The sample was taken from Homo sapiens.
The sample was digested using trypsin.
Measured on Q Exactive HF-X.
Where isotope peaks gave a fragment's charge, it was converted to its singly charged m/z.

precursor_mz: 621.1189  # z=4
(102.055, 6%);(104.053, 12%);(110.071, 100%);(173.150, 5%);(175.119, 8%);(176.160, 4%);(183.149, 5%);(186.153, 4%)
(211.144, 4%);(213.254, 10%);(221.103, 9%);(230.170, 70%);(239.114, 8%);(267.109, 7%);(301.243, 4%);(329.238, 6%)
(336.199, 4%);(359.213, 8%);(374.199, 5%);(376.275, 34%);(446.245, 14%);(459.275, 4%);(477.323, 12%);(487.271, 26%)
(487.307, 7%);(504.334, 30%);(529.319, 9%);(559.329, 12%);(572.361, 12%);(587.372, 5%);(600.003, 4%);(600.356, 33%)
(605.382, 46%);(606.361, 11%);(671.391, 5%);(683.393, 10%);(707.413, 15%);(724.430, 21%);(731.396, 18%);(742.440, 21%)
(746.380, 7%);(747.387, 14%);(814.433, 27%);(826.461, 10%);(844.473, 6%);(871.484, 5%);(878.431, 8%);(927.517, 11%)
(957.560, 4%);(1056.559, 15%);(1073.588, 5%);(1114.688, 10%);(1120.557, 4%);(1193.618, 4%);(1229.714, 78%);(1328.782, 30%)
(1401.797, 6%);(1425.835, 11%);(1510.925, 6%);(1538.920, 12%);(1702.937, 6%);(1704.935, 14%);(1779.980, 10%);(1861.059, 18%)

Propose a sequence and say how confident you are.
(+229.16)-SEIPTK(+229.16)DVPIVHTETK(+229.16), 0.99

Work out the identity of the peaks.
102.055 (Imm-E), 110.071 (Imm-H), 230.170 (cleaved tag), 376.275 (y1), 446.245 (b2), 477.323 (y2), 559.329 (b3), 572.361 (int K(+229.16)DV), 606.361 (y3), 671.391 (int PTK(+229.16)D), 707.413 (y4), 826.461 (y5-18), 844.473 (y5), 1114.688 (b6), 1229.714 (b7), 1328.782 (b8), 1425.835 (b9), 1510.925 (a10), 1538.920 (b10)

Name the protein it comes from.
Protein 4.1 (EPB41, P11171), residues 748 to 763.

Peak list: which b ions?
b2, b3, b6, b7, b8, b9 and b10.

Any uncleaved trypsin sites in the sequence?
The number of missed sites is 1: after K6.

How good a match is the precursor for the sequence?
Compared with the calculated m/z (621.1187), the error amounts to +0.2 ppm.